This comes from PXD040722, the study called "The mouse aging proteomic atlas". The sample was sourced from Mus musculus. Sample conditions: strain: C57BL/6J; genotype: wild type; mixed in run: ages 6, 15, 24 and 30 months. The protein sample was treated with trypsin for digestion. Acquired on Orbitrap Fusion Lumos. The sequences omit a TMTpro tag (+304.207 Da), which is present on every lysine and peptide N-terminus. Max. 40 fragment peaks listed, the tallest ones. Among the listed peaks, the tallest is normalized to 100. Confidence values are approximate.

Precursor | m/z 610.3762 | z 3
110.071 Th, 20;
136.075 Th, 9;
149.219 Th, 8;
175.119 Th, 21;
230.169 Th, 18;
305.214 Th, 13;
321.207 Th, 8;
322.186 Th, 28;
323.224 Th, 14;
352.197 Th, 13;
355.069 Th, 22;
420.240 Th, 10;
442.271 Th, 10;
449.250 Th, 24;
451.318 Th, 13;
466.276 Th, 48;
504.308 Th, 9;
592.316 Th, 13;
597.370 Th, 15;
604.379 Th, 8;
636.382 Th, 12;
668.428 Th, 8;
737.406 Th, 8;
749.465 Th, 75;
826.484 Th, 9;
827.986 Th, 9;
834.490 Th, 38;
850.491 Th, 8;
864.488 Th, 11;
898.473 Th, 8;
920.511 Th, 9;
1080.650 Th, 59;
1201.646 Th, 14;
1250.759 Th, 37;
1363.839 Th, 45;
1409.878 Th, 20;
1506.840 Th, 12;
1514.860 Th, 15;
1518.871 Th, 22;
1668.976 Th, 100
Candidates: {"DKIDIGLPPPR": "99%"}
Chemical formula: C71[13C]14H143N17[15N]4O22
Theoretical neutral mass: 1828.1068 Da
Error: +0.0 ppm
Explained intensity: 48%
Backbone bonds with an ion: 7 of 10
From protein: Large ribosomal subunit protein mL38 (Mrpl38, Q8K2M0)
Position in protein: 86-96
Organism: Mus musculus
Observed mass: 1828.107 Da
Annotated peaks:
| m/z | ion |
|---|---|
| 175.12 | y1 |
| 305.21 | intact tag |
| 352.20 | y3-NH3 |
| 420.24 | b1 |
| 449.25 | y4-NH3 |
| 466.28 | y4 |
| 597.37 | b5++ |
| 636.38 | y6 |
| 749.47 | y7 |
| 864.49 | y8 |
| 1080.65 | b4 |
| 1250.76 | b6 |
| 1363.84 | b7 |
| 1409.88 | y10 |